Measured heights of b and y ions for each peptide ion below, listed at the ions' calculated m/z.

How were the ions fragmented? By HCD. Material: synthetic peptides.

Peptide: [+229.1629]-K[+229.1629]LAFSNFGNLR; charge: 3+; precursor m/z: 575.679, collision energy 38
BEGIN PEAKS
175.119 (100) y1
560.350 (97) b6++
386.278 (85) b3++
294.218 (56) b1++
662.395 (49) b8++
350.760 (46) b2++
459.812 (46) b4++
719.416 (40) b9++
503.328 (37) b5++
807.411 (35) y7
954.479 (31) y8
633.884 (24) b7++
1025.516 (22) y9
1138.600 (22) y10
606.336 (21) y5
288.203 (19) y2
459.267 (19) y4
775.958 (17) b10++
587.428 (10) b1
700.512 (7) b2
771.549 (5) b3
402.246 (3) y3
END PEAKS

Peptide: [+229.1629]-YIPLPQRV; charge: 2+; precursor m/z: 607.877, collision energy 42
BEGIN PEAKS
393.234 (100) b1
506.318 (94) b2
709.436 (45) y6
716.454 (42) b4
499.299 (17) y4
603.370 (12) b3
822.520 (11) y7
274.187 (6) y2
549.337 (4) b7++
612.383 (3) y5
402.246 (2) y3
END PEAKS

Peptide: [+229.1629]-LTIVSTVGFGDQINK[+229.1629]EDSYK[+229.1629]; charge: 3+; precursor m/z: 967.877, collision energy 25
BEGIN PEAKS
1138.631 (100) b17++
791.946 (94) y9++
626.371 (56) y3
980.015 (53) y13++
1173.123 (52) y17++
1280.189 (50) y19++
1123.589 (41) y16++
1319.741 (41) b11
656.454 (26) b4
943.603 (25) b7
343.254 (22) b1
557.386 (22) b3
376.276 (19) y1
1029.549 (18) y14++
1080.073 (18) y15++
1081.117 (17) b16++
951.504 (16) y12++
1229.665 (16) y18++
1263.678 (15) b19++
671.374 (14) y7++
877.970 (12) y11++
444.302 (11) b2
1016.596 (10) b15++
741.398 (9) y4
870.441 (9) y5
1000.624 (9) b8
743.486 (7) b5
844.534 (7) b6
849.459 (7) y10++
1341.741 (7) y7
1147.692 (6) b9
727.916 (5) y8++
614.353 (4) y6++
END PEAKS

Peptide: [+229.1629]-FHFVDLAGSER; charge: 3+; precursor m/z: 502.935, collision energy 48
BEGIN PEAKS
377.239 (100) b1
514.298 (97) b2
175.119 (28) y1
257.652 (19) b2++
519.252 (17) y5
632.336 (15) y6
448.215 (14) y4
747.363 (8) y7
438.234 (5) b5++
661.366 (5) b3
331.187 (4) b3++
304.162 (3) y2
391.194 (2) y3
846.432 (2) y8
875.461 (1) b5
END PEAKS

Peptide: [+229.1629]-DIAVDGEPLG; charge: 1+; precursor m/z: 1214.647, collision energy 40
BEGIN PEAKS
345.197 (100) b1
529.318 (49) b3
458.281 (47) b2
743.414 (17) b5
628.387 (7) b4
800.435 (5) b6
286.176 (3) y3
189.123 (2) y2
929.478 (2) b7
END PEAKS

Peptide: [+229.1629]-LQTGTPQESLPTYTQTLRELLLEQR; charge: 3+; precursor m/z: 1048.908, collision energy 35
BEGIN PEAKS
730.430 (100) b5
303.178 (90) y2
1208.148 (65) y20++
343.254 (50) b1
471.313 (45) b2
175.119 (35) y1
629.382 (25) b4
931.013 (25) y15++
1031.071 (25) y17++
1287.182 (25) y22++
1337.706 (25) y23++
572.361 (20) b3
1171.616 (20) b9
1284.700 (20) b10
1421.774 (20) b23++
771.472 (15) y6
1084.584 (15) b8
1401.735 (15) y24++
1485.803 (15) b24++
545.304 (10) y4
658.388 (10) y5
900.515 (10) y7
955.541 (10) b7
987.555 (10) y16++
1482.800 (10) b12
432.220 (5) y3
1095.592 (5) y18++
1187.626 (5) b19++
1258.671 (5) y21++
1300.710 (5) b21++
1381.752 (5) b11
END PEAKS

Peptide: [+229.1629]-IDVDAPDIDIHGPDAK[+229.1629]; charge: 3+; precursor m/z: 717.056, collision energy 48
BEGIN PEAKS
672.377 (100) b4
458.281 (76) b2
447.313 (56) y2
716.414 (28) y5
743.414 (26) b5
376.276 (24) y1
343.254 (23) b1
955.493 (15) b7
659.393 (14) y4
557.350 (13) b3
562.340 (8) y3
1183.604 (5) b9
427.240 (3) y6++
853.473 (2) y6
840.466 (1) b6
END PEAKS

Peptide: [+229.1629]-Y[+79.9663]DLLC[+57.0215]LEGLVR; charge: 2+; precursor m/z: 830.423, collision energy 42
BEGIN PEAKS
175.119 (100) y1
588.227 (79) b2
814.395 (60) b4
444.293 (54) y4
701.311 (42) b3
1072.618 (30) y9
974.426 (29) b5
473.200 (14) b1
846.450 (14) y7
274.187 (12) y2
1273.574 (11) b8
1087.510 (10) b6
387.271 (9) y3
686.420 (9) y6
959.534 (9) y8
1187.645 (9) y10
1216.552 (9) b7
573.336 (6) y5
END PEAKS

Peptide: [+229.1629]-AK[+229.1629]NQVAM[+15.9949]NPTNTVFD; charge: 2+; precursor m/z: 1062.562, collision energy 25
BEGIN PEAKS
922.509 (100) b13++
872.974 (71) b12++
996.043 (52) b14++
822.451 (43) b11++
666.379 (26) b8++
793.373 (22) y7
999.635 (22) b5
765.429 (20) b10++
1331.751 (19) b8
1070.672 (13) b6
1217.708 (10) b7
907.416 (7) y8
281.113 (6) y2
609.357 (5) b7++
714.905 (5) b9++
658.465 (4) b2
772.508 (4) b3
1125.488 (4) y10
301.207 (3) b1
1529.851 (2) b10
481.229 (1) y4
END PEAKS

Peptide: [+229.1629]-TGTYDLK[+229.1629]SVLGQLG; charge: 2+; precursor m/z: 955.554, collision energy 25
BEGIN PEAKS
918.038 (100) b13++
861.496 (70) b12++
768.956 (50) b10++
767.377 (26) b5
712.414 (23) b9++
1143.730 (16) y9
797.466 (13) b11++
619.363 (10) b7++
331.218 (5) b1
662.879 (5) b8++
487.287 (3) y5
489.287 (3) b3
1030.646 (3) y8
1258.757 (3) y10
388.239 (2) b2
652.350 (2) b4
673.388 (2) y7
1237.719 (2) b7
END PEAKS